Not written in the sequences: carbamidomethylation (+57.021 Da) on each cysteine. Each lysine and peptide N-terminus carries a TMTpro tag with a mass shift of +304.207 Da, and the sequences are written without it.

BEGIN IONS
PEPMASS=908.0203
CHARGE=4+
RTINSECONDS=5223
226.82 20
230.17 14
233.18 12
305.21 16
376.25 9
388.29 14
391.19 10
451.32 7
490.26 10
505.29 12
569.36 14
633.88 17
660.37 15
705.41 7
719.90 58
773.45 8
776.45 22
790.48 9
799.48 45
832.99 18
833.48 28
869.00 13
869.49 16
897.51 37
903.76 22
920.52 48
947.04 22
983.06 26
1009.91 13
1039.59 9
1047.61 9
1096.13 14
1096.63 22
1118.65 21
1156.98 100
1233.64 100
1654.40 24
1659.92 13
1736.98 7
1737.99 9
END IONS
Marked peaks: {"391.19": "y3", "490.26": "y4", "660.37": "y6", "773.45": "y7", "920.52": "y8", "1233.64": "y11", "833.48": "y12^2", "1736.98": "y13", "869.00": "y13^2", "983.06": "y15^2", "1039.59": "y16^2", "1096.13": "y17^2", "376.25": "b1", "505.29": "b2", "705.41": "b4", "569.36": "b5^2", "633.88": "b6^2", "719.90": "b8^2", "776.45": "b9^2", "832.99": "b10^2", "897.51": "b11^2", "947.04": "b12^2", "799.48": "b14^3", "903.76": "precursor-17^4", "305.21": "intact tag", "869.49": "y13^2 iso1", "1096.63": "y17^2 iso1", "1737.99": "y13 iso1"}
Possible identities:
- AESLKEGDILEVAKPTDFLGIVSER [0.99]
Formula: C144[13C]21H273N33[15N]6O50
Theoretical neutral mass: 3628.0545 Da
Share of listed intensity explained: 71%
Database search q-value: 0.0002
Source protein: ABC transporter substrate binding protein (Bd3413, Q6MHX1)
Order taken from the database: S3-L4, G7-D8, P15-D17, G20-I21, S23-R25

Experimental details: The sample comes from Bdellovibrio bacteriovorus HD100. Proteins were proteolysed with trypsin. The spectra were recorded on Orbitrap Fusion Lumos.